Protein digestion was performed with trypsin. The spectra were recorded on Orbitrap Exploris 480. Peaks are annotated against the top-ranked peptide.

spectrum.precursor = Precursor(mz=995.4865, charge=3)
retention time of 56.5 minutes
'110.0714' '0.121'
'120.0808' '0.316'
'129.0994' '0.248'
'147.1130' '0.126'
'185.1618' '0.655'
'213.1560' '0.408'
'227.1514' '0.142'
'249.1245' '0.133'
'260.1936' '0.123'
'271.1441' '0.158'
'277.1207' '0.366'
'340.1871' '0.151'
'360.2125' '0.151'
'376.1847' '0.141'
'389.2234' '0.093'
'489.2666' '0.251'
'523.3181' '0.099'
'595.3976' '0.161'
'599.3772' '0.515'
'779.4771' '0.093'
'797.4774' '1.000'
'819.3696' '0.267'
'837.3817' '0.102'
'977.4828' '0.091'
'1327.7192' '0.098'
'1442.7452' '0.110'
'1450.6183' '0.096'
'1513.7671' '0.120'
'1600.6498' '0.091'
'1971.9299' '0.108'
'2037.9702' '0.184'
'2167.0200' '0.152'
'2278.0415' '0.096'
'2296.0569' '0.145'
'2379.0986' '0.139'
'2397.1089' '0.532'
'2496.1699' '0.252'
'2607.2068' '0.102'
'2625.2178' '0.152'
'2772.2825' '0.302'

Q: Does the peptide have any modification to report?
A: Negative.

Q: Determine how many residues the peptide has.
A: It contains 27 residues.

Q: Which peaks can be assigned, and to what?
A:
m/z 147.1130: y1
m/z 260.1936: y2
m/z 599.3772: y5
m/z 797.4774: y7
m/z 1327.7192: y12
m/z 1442.7452: y13
m/z 1513.7671: y14
m/z 2037.9702: y19
m/z 2167.0200: y20
m/z 2296.0569: y21
m/z 2397.1089: y22
m/z 2496.1699: y23
m/z 2625.2178: y24
m/z 2772.2825: y25
m/z 489.2666: b4
m/z 2278.0415: y21-H2O
m/z 2379.0986: y22-H2O
m/z 2607.2068: y24-H2O
m/z 185.1618: a2
m/z 249.1245: int(FE-CO)
m/z 277.1207: int(FE)
m/z 340.1871: int(PLE)
m/z 376.1847: int(FEV)
m/z 110.0714: immonium H
m/z 120.0808: immonium F

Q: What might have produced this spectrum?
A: VIFEVTEEGSENHADSQDSIPTPLELK
Certainty: 99%

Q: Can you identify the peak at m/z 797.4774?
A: The peak at m/z 797.4774 is assigned to y7, which represents the last 7 residues (PTPLELK), charge 1+.

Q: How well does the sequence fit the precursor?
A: m/z (calc) = 995.4839; error = +2.6 ppm.

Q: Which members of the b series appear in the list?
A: b4.